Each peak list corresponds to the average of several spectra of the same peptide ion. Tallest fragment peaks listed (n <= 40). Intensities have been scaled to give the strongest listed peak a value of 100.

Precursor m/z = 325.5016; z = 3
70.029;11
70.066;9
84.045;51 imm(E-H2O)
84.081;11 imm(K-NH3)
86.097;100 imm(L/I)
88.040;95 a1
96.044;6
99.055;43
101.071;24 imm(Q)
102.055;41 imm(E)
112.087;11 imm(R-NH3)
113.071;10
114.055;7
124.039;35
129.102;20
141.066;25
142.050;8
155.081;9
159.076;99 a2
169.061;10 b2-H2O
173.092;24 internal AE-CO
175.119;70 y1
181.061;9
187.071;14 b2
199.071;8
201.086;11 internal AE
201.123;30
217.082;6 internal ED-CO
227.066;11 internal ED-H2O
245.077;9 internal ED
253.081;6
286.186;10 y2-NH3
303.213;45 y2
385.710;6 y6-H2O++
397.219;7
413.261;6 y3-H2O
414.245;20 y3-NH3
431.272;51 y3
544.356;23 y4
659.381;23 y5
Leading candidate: DAEDLQKR
Estimated confidence: very strong
Modifications: none
Matched intensity: 76%
Order taken from the database: D1-A2

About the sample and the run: Biological source: Mus musculus. Spectra were acquired by HCD fragmentation.